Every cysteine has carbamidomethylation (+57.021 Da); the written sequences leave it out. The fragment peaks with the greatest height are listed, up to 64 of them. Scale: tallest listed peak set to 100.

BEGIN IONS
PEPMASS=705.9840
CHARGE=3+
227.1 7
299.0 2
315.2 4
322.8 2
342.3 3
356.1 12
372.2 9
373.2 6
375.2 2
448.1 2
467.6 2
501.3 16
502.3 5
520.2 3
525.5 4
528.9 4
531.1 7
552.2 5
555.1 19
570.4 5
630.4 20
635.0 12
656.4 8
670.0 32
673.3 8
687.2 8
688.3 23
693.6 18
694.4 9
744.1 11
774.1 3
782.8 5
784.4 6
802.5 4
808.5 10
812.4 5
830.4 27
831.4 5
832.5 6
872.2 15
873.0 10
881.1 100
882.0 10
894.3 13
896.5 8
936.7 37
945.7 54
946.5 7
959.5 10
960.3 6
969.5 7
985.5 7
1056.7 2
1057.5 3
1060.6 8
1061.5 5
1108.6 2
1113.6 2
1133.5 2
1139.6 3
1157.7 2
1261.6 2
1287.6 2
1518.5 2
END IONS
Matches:
  [Delta:H(2)C(2)]-AEEPVKSECTEEAEEGPAK [0.85]
Neutral mass: 2114.930 Da | Residues whose order the peaks leave open: A1-E2, K6-E8, E12-A13, P17-A18
Fragment matches:
315.2: y3 +PAK
372.2: y4 +G
501.3: y5 +E
630.4: y6 +E
830.4: y8 +EA
959.5: y9 +E
1060.6: y10 +T
531.1: y10^2
782.8: y14^2
832.5: y15^2 +V
881.1: y16^2 +P
945.7: y17^2 +E
356.1: b3 +[Delta:H(2)C(2)]-AEE
552.2: b5 +PV
896.5: b8 +KSE
1056.7: b9 +C
528.9: b9^2
1157.7: b10 +T
744.1: b13^2 +EEA
808.5: b14^2 +E
985.5: b18^2
812.4: y8-H2O
774.1: y14-H2O^2
872.2: y16-H2O^2
936.7: y17-H2O^2
1139.6: b10-H2O
570.4: b10-H2O^2
635.0: b11-H2O^2
502.3: y5 M+1
831.4: y8 M+1
960.3: y9 M+1
1061.5: y10 M+1

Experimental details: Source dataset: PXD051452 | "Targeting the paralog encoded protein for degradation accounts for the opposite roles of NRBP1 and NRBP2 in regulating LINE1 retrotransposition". Sample species: Homo sapiens. Experimental condition: strain: MCF-7; material: cells; extract: immunoprecipitate, in-gel trypsin digest. The protease used was trypsin. Fragment masses are of low resolution, good to about 0.5 m/z.